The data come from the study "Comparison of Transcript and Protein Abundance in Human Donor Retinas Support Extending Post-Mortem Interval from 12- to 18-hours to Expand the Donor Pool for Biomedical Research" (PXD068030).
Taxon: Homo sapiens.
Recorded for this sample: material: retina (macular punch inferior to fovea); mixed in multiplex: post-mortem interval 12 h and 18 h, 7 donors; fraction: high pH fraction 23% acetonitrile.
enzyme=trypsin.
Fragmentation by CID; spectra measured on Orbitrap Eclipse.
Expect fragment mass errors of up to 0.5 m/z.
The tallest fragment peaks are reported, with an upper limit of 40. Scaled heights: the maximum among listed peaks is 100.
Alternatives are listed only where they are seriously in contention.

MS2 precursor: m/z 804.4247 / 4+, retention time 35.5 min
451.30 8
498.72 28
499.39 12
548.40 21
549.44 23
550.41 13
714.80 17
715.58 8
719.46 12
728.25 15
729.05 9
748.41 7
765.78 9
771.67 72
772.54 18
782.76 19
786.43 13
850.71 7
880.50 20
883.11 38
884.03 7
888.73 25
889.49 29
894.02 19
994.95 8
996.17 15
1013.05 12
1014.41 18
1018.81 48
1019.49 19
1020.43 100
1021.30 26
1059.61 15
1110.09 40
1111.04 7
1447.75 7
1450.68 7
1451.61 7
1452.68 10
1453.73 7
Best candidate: (+304.21)-SGK(+304.21)N(+0.98)SQEDSEDSEDK(+304.21)DVK(+304.21)
Conf.: 95%
Not ruled out: none close
PTMs: a TMTpro tag on the N-terminus, a TMTpro tag on K3, deamidation on N4, a TMTpro tag on K15 and a TMTpro tag on K18; Molecular formula: C109[13C]28H224N26[15N]8O52; Calculated monoisotopic mass: 3213.6631 Da; Share of listed intensity explained: 35%; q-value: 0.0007; Protein match: Nuclear ubiquitous casein and cyclin-dependent kinase substrate 1 (NUCKS1, Q9H1E3); Location: 50-67; Precursor neutral mass: 3213.670 Da; Residues the ladder does not order: S1-N4, S5-D8, E10-D11, S12-D14
Ions assigned:
451.30 8 y(1)
498.72 28 b(4)++
499.39 12 none
548.40 21 none
549.44 23 y(4)++
550.41 13 none
714.80 17 none
715.58 8 none
719.46 12 none
728.25 15 b(8)++
729.05 9 none
748.41 7 none
765.78 9 none
771.67 72 b(9)++
772.54 18 none
782.76 19 none
786.43 13 none
850.71 7 b(15)+++
880.50 20 y(10)++
883.11 38 none
884.03 7 none
888.73 25 none
889.49 29 b(16)+++
894.02 19 b(11)++
994.95 8 none
996.17 15 none
1013.05 12 none
1014.41 18 none
1018.81 48 none
1019.49 19 none
1020.43 100 none
1021.30 26 none
1059.61 15 b(14)++
1110.09 40 y(14)++
1111.04 7 none
1447.75 7 none
1450.68 7 none
1451.61 7 none
1452.68 10 none
1453.73 7 none